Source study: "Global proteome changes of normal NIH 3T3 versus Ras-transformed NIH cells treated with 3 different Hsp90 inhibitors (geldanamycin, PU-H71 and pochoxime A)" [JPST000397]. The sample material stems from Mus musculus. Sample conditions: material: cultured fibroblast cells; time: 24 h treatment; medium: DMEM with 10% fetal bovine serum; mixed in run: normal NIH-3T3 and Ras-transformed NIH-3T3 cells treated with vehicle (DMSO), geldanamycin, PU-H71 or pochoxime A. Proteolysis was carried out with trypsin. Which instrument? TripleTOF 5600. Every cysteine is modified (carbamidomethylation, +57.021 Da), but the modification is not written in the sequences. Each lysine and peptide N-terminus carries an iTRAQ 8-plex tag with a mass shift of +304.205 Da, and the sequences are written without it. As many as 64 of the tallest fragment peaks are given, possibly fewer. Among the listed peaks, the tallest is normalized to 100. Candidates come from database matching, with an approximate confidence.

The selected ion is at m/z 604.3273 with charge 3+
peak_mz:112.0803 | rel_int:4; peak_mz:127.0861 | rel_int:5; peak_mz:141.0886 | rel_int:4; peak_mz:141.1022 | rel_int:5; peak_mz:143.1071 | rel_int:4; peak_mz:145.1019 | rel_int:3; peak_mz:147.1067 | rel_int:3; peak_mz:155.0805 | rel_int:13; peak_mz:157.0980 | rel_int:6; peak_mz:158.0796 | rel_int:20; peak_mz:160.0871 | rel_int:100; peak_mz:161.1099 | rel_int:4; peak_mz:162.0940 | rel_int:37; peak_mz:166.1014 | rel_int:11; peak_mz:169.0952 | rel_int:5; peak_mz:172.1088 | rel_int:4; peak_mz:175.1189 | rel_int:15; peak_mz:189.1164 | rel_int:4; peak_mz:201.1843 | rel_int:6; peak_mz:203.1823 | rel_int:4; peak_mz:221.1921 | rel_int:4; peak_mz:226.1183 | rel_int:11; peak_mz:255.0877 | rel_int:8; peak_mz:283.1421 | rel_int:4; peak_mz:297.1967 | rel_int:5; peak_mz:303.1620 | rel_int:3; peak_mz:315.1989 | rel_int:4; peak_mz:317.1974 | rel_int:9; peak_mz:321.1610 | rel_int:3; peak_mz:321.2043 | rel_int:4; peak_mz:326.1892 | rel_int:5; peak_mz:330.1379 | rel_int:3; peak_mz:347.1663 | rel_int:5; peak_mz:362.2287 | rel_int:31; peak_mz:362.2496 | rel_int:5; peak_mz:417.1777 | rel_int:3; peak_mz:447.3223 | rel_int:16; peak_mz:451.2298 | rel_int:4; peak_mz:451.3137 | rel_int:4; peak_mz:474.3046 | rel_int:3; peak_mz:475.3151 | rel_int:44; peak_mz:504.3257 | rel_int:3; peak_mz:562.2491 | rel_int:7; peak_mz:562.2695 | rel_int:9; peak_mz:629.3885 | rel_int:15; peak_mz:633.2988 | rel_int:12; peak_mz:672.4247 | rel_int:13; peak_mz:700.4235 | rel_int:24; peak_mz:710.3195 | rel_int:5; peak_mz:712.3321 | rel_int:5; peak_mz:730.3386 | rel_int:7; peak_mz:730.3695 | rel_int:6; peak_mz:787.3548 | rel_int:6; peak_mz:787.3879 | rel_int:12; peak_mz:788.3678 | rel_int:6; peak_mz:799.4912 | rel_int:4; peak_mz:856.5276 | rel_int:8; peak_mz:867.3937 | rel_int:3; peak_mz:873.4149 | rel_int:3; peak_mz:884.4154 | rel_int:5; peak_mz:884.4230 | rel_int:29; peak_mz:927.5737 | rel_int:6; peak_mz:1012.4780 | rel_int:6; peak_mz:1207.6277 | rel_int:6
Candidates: {"GIPGAVGAPGPAGASGDR": 0.99}
Modifications: only the fixed ones; Chemical formula: C70[13C]7H127N24[15N]O25; Calculated mass: 1809.9640 Da; Precursor mass error: -2.2 ppm; Intensity explained: 42%; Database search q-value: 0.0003; Protein match: Collagen alpha-2(I) chain (Col1a2, Q01149); Observed mass: 1809.960 Da
What each peak is: y1 = 175.1189, y3 = 347.1663, y6 = 562.2491, y7 = 633.2988, y8 = 730.3386, y9 = 787.3548, y10 = 884.4230, y12 = 1012.4780, b1 = 362.2287, b2 = 475.3151, b4 = 629.3885, b5 = 700.4235, b6 = 799.4912, b7 = 856.5276, b8 = 927.5737, y3-NH3 = 330.1379, y4-NH3 = 417.1777, y8-H2O = 712.3321, y10-NH3 = 867.3937, a2 = 447.3223, internal PGA = 226.1183, internal PGPAGA = 451.2298